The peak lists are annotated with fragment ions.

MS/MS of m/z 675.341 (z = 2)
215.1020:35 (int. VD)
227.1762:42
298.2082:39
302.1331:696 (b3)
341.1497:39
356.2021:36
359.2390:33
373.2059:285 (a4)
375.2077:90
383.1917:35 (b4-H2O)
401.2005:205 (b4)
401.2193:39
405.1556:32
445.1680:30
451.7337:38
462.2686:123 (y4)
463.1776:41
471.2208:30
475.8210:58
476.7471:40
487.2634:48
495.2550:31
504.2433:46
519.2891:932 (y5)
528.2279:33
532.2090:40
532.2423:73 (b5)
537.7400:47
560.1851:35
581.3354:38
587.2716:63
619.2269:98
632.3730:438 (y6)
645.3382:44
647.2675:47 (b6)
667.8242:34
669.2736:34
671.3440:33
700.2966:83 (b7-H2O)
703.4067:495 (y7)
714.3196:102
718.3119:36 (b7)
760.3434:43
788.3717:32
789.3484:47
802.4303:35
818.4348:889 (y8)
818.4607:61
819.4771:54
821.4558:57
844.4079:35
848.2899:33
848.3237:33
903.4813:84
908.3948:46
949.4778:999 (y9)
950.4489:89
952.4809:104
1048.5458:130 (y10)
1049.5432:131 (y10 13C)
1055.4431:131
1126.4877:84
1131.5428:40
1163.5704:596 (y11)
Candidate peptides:
1) SVDVMDALGSSIR, probability 0.99
Elemental formula: C55H96N16O21S; Bond coverage: 8 of 12; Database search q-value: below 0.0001; Protein match: NADH-quinone oxidoreductase (nuoG, A0A0H3C8S6); Location: 221-233; Neutral mass: 1348.667 Da

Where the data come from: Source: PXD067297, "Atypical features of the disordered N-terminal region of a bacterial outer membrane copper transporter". Sampled organism(s): Caulobacter vibrioides NA1000. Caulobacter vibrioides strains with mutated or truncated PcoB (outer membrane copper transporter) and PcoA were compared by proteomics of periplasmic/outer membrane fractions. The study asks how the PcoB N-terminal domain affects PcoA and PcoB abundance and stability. The digest was prepared with trypsin. Note that the instrument was timsTOF Pro.